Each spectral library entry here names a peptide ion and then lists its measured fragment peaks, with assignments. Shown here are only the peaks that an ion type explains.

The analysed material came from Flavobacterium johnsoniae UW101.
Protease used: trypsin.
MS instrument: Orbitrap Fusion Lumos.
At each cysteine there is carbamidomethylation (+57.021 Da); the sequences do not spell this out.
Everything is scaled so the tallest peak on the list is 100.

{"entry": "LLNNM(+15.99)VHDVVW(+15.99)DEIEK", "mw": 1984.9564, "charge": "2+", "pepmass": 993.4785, "mz": [817.37, 258.14, 1285.60, 1087.58, 276.15, 199.18, 1052.51, 953.45, 889.45, 988.52, 451.23, 389.24, 835.38, 318.11, 518.28, 1151.57, 253.09, 633.31, 352.16, 774.42, 1033.51, 376.13, 227.17, 1148.53, 417.17], "intensity": [100, 74, 60, 53, 51, 46, 45, 44, 38, 36, 34, 28, 27, 27, 26, 22, 22, 21, 21, 21, 21, 21, 20, 19, 18], "label": ["y6-H2O+", "y2-H2O+", "y10+", "b10-CH4SO+", "y2+", "a2+", "b9+", "b8+", "b8-CH4SO+", "b9-CH4SO+", "int VHDV", "y3+", "y6+", "int W(+15.99)D", "y4+", "b10+", "int HD", "y5+", "int VHD", "b7-CH4SO+", "y8+", "int NNM(+15.99)", "b2+", "y9+", "int VW(+15.99)D"]}
Estimated confidence: very likely, 90%

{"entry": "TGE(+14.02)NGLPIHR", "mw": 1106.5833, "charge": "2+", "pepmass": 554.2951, "mz": [522.31, 806.46, 692.42, 175.12, 312.18, 635.40, 302.13, 789.43, 456.17, 505.29, 295.15, 949.51, 315.13, 159.08, 399.15, 201.09, 425.26, 473.20, 466.26, 1006.54, 545.79, 297.12, 131.08, 173.09, 569.26, 284.12, 568.27, 285.15], "intensity": [100, 36, 31, 15, 9, 8, 7, 7, 6, 5, 4, 4, 4, 4, 4, 3, 3, 3, 3, 3, 3, 2, 2, 2, 2, 2, 2, 2], "label": ["y4+", "y7+", "y6+", "y1+", "y2+", "y5+", "b3+", "y7-NH3+", "b5-NH3+", "y4-NH3+", "y2-NH3+", "y8+", "int GE(+14.02)N", "b2+", "b4-NH3+", "int GE(+14.02)", "y3+", "b5+", "y8-H2O++", "y9+", "parent-NH3++", "int GE(+14.02)N-H2O", "a2+", "int GE(+14.02)-CO", "b6-NH3+", "b3-H2O+", "b6-H2O+", "int NGL"]}
Estimated confidence: very likely, 90%

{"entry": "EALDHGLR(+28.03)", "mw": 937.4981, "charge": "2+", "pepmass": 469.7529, "mz": [510.31, 625.34, 373.25, 460.75, 255.66, 738.42, 173.09, 201.09, 313.17, 369.71, 110.07, 405.23, 183.08, 493.29, 186.12, 253.09, 316.23, 360.71, 809.46, 102.05, 608.31, 304.17, 203.15, 548.24, 607.33, 225.10, 605.27, 356.23, 229.12], "intensity": [100, 63, 61, 42, 40, 32, 28, 21, 20, 19, 16, 15, 13, 9, 9, 7, 7, 7, 7, 6, 6, 6, 5, 5, 5, 4, 4, 4, 4], "label": ["y4+", "y5+", "y3+", "parent-H2O++", "y4++", "y6+", "a2+", "b2+", "y5++", "y6++", "Imm-H", "y7++", "b2-H2O+", "y4-NH3+", "y1-NH3+", "int DH", "y2+", "y6-H2O++", "y7+", "a1+", "y5-NH3+", "y5-H2O++", "y1+", "b5-H2O+", "y5-H2O+", "int DH-CO", "b6-H2O+", "y3-NH3+", "int LD"]}
Estimated confidence: very likely, 90%